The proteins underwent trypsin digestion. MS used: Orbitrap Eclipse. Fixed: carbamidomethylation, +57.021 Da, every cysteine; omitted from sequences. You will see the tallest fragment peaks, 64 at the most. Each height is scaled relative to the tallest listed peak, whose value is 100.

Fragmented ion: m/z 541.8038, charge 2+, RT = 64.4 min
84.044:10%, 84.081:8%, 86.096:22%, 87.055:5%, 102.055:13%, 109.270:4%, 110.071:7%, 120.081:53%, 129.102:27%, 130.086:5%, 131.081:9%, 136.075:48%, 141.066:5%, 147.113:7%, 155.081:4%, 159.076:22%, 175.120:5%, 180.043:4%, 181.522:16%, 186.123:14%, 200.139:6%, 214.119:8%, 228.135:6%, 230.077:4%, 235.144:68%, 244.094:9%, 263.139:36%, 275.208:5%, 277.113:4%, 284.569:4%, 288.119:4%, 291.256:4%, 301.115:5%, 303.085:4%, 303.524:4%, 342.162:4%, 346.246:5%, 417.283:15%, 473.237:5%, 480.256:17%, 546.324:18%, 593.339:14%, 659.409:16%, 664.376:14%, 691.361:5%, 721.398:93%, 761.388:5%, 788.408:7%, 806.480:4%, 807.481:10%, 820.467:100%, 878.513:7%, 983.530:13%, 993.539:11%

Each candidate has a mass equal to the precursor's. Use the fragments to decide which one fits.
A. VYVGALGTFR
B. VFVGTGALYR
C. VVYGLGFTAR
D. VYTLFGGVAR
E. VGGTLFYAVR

A (VYVGALGTFR). Count the b and y ions that match: 8 for A, 2 for B, 4 for C, 4 for D and 3 for E.

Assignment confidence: confident
Ions assigned:
175.120 → y1
480.256 → y4
593.339 → y5
664.376 → y6
721.398 → y7
820.467 → y8
983.530 → y9
263.139 → b2
235.144 → a2
131.081 → internal GT-CO
141.066 → internal GT-H2O
159.076 → internal GT
228.135 → internal VGA
86.096 → immonium L/I
120.081 → immonium F
136.075 → immonium Y